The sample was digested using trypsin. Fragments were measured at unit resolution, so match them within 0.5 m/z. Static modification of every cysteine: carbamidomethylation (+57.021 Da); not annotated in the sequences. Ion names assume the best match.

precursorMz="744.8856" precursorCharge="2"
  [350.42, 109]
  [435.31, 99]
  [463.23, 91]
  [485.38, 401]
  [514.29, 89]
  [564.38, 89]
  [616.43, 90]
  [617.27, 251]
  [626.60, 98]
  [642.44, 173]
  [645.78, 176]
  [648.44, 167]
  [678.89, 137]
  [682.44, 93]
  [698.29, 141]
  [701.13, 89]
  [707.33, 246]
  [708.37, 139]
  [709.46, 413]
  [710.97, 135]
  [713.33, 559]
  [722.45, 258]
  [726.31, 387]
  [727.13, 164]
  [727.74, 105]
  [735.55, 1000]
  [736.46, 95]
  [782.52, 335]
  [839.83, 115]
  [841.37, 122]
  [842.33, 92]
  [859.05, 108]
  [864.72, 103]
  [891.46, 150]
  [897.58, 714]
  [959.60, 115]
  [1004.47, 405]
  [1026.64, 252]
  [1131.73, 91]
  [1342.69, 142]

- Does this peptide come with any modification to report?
  Nope.

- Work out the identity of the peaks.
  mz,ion
485.38,y5
782.52,y8 +PSL
897.58,y9 +D
1026.64,y10 +E
709.46,y13 2+ +YDI
463.23,b4
707.33,b6 +ED
891.46,b8 +PS
1004.47,b9 +L
1342.69,b13
435.31,a4
564.38,a5
735.55,precursor-H2O 2+
708.37,b6 iso1

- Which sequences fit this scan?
  AYDIEDPSLPAAVK
Conf.: very strong, 99%
Alternative assignments: n/a